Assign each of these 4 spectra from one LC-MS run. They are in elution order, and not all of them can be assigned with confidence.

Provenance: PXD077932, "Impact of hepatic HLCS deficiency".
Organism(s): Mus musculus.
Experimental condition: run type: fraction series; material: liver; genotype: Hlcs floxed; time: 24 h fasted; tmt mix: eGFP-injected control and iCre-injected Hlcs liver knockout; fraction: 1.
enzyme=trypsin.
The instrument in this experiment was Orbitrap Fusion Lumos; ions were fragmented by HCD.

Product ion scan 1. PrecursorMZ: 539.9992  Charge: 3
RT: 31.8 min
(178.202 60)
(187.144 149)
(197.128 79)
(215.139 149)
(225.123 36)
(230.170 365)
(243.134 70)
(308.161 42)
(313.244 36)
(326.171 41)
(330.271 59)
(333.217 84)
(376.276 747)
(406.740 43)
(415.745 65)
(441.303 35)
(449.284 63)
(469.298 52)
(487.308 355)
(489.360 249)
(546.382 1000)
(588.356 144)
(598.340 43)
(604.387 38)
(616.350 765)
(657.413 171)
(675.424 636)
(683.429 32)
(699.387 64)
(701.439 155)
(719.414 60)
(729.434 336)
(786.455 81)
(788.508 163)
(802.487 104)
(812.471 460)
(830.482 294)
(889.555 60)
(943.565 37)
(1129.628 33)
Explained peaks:
376.276 → y1
489.360 → y2
546.382 → y3
675.424 → y4
788.508 → y5
889.555 → y6
487.308 → b2
616.350 → b3
729.434 → b4
830.482 → b5
415.745 → b5^2
943.565 → b6
1129.628 → b8
657.413 → y4-H2O
469.298 → b2-H2O
598.340 → b3-H2O
812.471 → b5-H2O
406.740 → b5-H2O^2
330.271 → a1
588.356 → a3
701.439 → a4
802.487 → a5
187.144 → internal LT-CO
197.128 → internal LT-H2O
215.139 → internal LT
225.123 → internal EL-H2O
243.134 → internal EL
230.170 → whole tag
First choice: K[TMT6plex]EELTLEGIK[TMT6plex], probability 0.98
Share of listed intensity explained: 91%

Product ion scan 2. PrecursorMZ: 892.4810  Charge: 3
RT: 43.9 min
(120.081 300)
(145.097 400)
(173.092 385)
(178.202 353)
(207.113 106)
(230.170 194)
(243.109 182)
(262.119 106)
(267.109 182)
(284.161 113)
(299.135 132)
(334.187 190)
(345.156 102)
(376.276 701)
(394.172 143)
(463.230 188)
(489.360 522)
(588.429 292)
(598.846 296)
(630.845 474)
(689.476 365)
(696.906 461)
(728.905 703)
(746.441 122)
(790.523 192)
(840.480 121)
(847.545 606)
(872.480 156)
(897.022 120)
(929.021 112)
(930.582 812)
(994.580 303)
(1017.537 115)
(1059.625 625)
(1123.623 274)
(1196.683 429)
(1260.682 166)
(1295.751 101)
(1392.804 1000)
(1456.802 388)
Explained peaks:
376.276 → y1
489.360 → y2
588.429 → y3
689.476 → y4
790.523 → y5
847.545 → y6
994.580 → y7
1123.623 → y8
1260.682 → y9
630.845 → y9^2
1456.802 → y11
728.905 → y11^2
872.480 → y14^2
929.021 → y15^2
173.092 → b2
930.582 → y7-CH4SO
1059.625 → y8-CH4SO
1196.683 → y9-CH4SO
598.846 → y9-CH4SO^2
1295.751 → y10-CH4SO
1392.804 → y11-CH4SO
696.906 → y11-CH4SO^2
840.480 → y14-CH4SO^2
897.022 → y15-CH4SO^2
145.097 → a2
243.109 → internal NGA
262.119 → internal FN
267.109 → internal HE
334.187 → internal PVH
463.230 → internal PVHE
120.081 → imm. F
230.170 → whole tag
First choice: TAIGSFNGALSTVPVHEM[Oxidation]GTTVIK[TMT6plex], probability 0.99
Share of listed intensity explained: 91%

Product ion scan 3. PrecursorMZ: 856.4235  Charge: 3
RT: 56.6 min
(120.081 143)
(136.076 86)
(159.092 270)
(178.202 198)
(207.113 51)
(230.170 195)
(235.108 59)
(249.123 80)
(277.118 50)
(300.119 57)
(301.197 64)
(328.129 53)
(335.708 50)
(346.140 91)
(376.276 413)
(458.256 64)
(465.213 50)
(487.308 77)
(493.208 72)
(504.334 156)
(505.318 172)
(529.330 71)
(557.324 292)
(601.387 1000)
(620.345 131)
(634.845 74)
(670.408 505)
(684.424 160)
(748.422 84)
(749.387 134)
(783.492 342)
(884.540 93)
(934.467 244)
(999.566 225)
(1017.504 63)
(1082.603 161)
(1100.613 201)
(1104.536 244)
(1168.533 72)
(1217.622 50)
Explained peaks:
376.276 → y1
504.334 → y2
601.387 → y3
301.197 → y3^2
748.422 → y4
277.118 → b2
487.308 → y2-NH3
684.424 → y4-CH4SO
884.540 → y6-CH4SO
346.140 → b3-H2O
493.208 → b4-H2O
249.123 → a2
120.081 → imm. F
136.076 → imm. Y
230.170 → whole tag
First choice: EFSFVQLSDAYSTGSSLM[Oxidation]PQK[TMT6plex], probability 0.90
Share of listed intensity explained: 42%

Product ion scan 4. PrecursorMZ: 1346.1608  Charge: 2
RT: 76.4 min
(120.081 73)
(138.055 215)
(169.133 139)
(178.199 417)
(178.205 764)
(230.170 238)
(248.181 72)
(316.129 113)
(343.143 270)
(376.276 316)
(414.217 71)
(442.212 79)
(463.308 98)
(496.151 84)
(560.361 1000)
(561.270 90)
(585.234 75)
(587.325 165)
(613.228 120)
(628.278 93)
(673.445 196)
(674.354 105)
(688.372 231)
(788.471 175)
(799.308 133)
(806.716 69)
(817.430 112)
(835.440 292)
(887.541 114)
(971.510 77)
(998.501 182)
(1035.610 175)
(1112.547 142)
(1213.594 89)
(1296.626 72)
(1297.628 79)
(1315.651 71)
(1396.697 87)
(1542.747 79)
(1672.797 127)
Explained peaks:
587.325 → b3
688.372 → b4
835.440 → b5
998.501 → b6
1112.547 → b7
1213.594 → b8
1542.747 → b11
817.430 → b5-H2O
1296.626 → b9-H2O
343.143 → internal PMN
442.212 → internal PMNV
628.278 → internal PMNVAD
120.081 → imm. F
230.170 → whole tag
1297.628 → b9-H2O M+1
First choice: [TMT6plex]-DIETFYNTTVEEM[Oxidation]PMNVADLI via the M+1 peak, probability 0.55; [TMT6plex]-DIETFYNTTVEEMPM[Oxidation]NVADLI via the M+1 peak, probability 0.20
Positional isomers that this scan does not fully resolve.